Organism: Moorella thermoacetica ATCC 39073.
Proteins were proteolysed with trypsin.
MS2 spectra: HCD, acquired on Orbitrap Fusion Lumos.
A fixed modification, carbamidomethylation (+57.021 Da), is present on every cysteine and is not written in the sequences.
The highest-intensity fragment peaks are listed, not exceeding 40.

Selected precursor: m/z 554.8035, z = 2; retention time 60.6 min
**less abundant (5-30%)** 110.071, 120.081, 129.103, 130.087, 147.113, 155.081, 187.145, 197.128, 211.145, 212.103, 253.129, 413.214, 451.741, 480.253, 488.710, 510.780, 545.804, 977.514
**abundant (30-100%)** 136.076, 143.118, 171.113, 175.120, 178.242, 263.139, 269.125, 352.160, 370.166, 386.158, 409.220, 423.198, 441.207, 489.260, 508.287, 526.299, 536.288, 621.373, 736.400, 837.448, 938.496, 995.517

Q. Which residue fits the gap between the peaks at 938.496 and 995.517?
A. The interval measures 57.021 and matches glycine (G), residue mass 57.021.

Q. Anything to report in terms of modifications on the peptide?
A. No reportable modification.

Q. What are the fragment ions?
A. F immonium = 120.08; a2+ = 143.12; b2+ = 171.11; y1+ = 175.12; y3+ = 409.22; y9-H2O++ = 489.26; y4+ = 508.29; parent-H2O++ = 545.80; y5+ = 621.37; y6+ = 736.40; y7+ = 837.45; y8+ = 938.50; y9-H2O+ = 977.51; y9+ = 995.52

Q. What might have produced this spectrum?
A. {"LGTTDLVFSR": "confident"}